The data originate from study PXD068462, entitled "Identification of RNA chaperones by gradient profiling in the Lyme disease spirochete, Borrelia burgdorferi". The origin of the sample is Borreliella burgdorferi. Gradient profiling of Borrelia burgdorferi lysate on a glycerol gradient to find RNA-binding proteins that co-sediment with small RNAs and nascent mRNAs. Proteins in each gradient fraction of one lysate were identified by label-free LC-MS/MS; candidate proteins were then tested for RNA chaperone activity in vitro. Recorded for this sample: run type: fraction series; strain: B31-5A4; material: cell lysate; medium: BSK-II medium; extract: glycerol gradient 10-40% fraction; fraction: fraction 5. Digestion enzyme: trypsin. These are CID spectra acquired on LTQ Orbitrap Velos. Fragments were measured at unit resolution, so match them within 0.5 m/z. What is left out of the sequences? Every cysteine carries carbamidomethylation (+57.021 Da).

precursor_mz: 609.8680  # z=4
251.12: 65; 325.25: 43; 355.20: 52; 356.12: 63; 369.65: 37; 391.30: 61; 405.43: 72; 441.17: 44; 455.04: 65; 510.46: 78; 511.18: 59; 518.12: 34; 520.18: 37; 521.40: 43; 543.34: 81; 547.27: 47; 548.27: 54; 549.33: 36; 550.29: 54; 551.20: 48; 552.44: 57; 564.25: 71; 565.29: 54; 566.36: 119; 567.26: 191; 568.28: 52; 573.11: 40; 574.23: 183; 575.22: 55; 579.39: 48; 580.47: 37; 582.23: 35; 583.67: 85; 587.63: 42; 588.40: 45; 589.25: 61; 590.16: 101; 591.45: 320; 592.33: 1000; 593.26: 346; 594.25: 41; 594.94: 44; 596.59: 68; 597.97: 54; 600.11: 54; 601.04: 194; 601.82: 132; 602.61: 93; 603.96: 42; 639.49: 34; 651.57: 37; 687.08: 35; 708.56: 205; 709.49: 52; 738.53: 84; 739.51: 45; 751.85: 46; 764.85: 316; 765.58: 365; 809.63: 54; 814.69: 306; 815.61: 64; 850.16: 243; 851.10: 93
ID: LAKLVGGVAVINVGAVTEVELKEK
Match probability: 90%
Lower-ranked matches: nothing close
Mods: none
Molecular formula: C110H194N28O33
Calculated monoisotopic mass: 2435.4363 Da
Matched intensity: 23%
Observed mass: 2435.443 Da
Residues the ladder does not order: L1-G7, N12-K24
Marked peaks: y15^3 = 543.34, y16^3 = 567.26, b7 = 639.49, y13^2 = 708.56, b8 = 738.53, b8+i = 739.51, y14^2 = 764.85, b9 = 809.63, y15^2 = 814.69, y16^2 = 850.16